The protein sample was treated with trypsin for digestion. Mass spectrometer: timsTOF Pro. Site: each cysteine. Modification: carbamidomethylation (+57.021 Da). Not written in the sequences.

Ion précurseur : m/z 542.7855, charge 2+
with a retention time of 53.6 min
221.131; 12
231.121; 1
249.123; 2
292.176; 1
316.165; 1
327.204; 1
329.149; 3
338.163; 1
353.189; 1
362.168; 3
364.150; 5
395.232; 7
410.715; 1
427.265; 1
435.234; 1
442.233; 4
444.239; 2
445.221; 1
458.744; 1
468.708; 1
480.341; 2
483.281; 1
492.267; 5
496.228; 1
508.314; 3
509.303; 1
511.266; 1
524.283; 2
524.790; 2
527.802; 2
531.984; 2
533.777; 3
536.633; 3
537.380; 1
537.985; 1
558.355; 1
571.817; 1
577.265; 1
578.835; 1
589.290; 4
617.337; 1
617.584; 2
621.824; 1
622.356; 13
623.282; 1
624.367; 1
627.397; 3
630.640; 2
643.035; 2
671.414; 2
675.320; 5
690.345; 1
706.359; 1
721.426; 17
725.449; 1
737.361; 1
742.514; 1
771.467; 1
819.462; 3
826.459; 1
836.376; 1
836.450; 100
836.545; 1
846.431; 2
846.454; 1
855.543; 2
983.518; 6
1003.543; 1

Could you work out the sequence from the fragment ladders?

The 2+ precursor at m/z 542.7855 corresponds to a neutral mass of 1083.556 Da.

y ladder from the C-terminus, baseline water + proton = 19.018:
y 395.232: +376.214 = a gap of unknown composition
y 508.314: +113.082 = L/I
y 622.356: +114.042 = N
y 721.426: +99.070 = V
y 836.450: +115.024 = D
y 983.518: +147.068 = F
How far from the last y ion to MH+? 101.05 = T

For the b series, read from the N-terminus and start from a proton (1.007):
b2 249.123: +248.116 = maybe F + T; order not shown
b3 364.150: +115.027 = D
b5 577.265: +213.115 = maybe G + R, or N + V; order not shown
b6 690.345: +113.080 = L/I
The last b ion falls 376.21 short of MH+ minus water, which corresponds to a gap of unknown composition

These steps get as far as TFDVNL<gap 376.214>, leaving the gaps open. I and L are not distinguished.

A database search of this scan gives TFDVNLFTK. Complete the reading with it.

376.214 = FTK (calculated 376.211)
Calculated mass 1083.560 Da; observed 1083.556 Da.

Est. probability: 99%
Annotation:
  395.232 y3
  508.314 y4
  622.356 y5
  721.426 y6
  836.450 y7
  983.518 y8
  492.267 y8^2
  249.123 b2
  364.150 b3
  577.265 b5
  690.345 b6
  221.131 a2
  533.777 precursor-H2O^2
  327.204 int(VNL)
  442.233 int(DVNL)